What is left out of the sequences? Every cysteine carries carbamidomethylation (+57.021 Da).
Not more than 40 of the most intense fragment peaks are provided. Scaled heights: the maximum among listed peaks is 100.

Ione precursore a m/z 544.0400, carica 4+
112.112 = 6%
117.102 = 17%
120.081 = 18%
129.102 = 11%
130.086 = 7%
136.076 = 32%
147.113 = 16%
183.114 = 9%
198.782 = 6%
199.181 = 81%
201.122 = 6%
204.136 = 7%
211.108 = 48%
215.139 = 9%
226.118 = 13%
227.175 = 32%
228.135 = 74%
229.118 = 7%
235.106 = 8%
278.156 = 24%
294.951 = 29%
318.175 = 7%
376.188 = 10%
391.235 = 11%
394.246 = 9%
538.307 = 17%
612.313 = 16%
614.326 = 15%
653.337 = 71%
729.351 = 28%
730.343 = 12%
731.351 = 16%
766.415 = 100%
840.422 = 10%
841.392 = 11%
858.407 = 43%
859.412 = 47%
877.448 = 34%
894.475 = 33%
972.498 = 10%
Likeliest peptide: VQTERPQ[+0.9840]PQTLQLDFLMK (85%) or VQTERPQPQ[+0.9840]TLQLDFLMK (10%) or VQTERPQPQTLQLDFLMK as its M+1 isotope (5%)
PTMs: deamidation on Q7 | Chemical formula: C96H157N25O30S | Calculated mass: 2172.1249 Da | Share of listed intensity explained: 56% | Protein match: Dynactin subunit 6 (DCTN6, O00399) | Organism: Homo sapiens | Residues whose order the peaks leave open: V1-Q2, T3-R5, P6-Q7, P8-L11
Fragment ions for the leading candidate: imm(F) = 120.081, y1-H2O = 129.102, y1-NH3 = 130.086, y1 = 147.113, internal LD-CO = 201.122, b2-NH3 = 211.108, internal TL = 215.139, internal PQ = 226.118, b2 = 228.135, internal LD = 229.118, y2 = 278.156, internal LDF = 376.188, y3 = 391.235, y4 = 538.307, b5 = 614.326, y5 = 653.337, y6 = 766.415, b7 = 840.422, y7-NH3 = 877.448, y7 = 894.475

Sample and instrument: The sample under study is from Homo sapiens. Proteins were proteolysed with trypsin. Fragmentation | HCD.